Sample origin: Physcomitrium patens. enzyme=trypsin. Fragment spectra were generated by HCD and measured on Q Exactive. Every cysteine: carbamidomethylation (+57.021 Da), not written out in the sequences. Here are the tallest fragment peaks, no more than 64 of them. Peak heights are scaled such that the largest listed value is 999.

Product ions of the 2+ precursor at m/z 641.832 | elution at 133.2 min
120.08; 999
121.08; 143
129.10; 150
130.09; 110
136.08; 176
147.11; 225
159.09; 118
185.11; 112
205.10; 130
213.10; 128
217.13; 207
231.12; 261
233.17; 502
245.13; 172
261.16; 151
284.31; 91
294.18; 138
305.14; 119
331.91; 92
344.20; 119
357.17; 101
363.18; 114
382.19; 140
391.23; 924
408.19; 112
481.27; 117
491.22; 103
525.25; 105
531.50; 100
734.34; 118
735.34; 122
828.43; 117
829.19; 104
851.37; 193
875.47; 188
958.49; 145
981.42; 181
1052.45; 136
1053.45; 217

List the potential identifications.
FLM(ox)ENAGIPFK [0.98]

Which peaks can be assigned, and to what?
m/z 120.08: imm(F)
m/z 129.10: y1-H2O+
m/z 130.09: y1-NH3+
m/z 147.11: y1+
m/z 217.13: int(PF-CO)
m/z 233.17: a2+
m/z 245.13: int(PF)
m/z 261.16: b2+
m/z 294.18: y2+
m/z 344.20: b3-CH4SO+
m/z 391.23: y3+
m/z 408.19: b3+
m/z 828.43: b8-CH4SO+
m/z 875.47: y8+

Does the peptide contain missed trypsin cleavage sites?
No.

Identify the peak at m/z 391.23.
The ion y3+ accounts for m/z 391.23: the last 3 residues (PFK), charge 1+.

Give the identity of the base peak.
It is imm(F) at m/z 120.08: the immonium ion of phenylalanine.